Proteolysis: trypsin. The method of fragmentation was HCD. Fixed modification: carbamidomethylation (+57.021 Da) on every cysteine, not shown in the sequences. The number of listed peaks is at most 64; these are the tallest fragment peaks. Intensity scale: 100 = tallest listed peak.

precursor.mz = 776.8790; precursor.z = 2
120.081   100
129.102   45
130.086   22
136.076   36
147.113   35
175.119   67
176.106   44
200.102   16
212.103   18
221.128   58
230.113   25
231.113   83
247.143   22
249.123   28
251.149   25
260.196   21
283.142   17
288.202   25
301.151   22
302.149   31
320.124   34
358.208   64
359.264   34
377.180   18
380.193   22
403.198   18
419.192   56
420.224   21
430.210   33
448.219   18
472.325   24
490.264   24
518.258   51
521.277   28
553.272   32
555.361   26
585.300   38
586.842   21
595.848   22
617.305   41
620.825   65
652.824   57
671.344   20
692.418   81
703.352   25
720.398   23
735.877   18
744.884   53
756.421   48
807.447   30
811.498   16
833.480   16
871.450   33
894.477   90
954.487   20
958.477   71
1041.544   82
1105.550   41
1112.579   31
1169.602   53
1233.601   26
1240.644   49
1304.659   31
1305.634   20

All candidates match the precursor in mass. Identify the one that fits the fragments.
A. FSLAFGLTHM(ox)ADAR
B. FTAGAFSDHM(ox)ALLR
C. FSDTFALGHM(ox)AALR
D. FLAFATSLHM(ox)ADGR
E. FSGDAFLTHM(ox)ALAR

FTAGAFSDHM(ox)ALLR, labeled B.

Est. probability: 99%
Marked peaks: 175.119: y1+ | 288.202: y2+ | 472.325: y4+ | 756.421: y6+ | 871.450: y7+ | 958.477: y8+ | 1105.550: y9+ | 553.272: y9++ | 1233.601: y11+ | 617.305: y11++ | 1304.659: y12+ | 652.824: y12++ | 703.352: y13++ | 249.123: b2+ | 377.180: b4+ | 448.219: b5+ | 555.361: y5-CH4SO+ | 692.418: y6-CH4SO+ | 807.447: y7-CH4SO+ | 894.477: y8-CH4SO+ | 1041.544: y9-CH4SO+ | 521.277: y9-CH4SO++ | 1112.579: y10-CH4SO+ | 1169.602: y11-CH4SO+ | 1240.644: y12-CH4SO+ | 620.825: y12-CH4SO++ | 671.344: y13-CH4SO++ | 231.113: b2-H2O+ | 302.149: b3-H2O+ | 430.210: b5-H2O+ | 221.128: a2+ | 420.224: a5+ | 744.884: parent-CH4SO++ | 200.102: internal AGA | 212.103: internal TAG-H2O | 230.113: internal TAG | 301.151: internal TAGA | 120.081: F immonium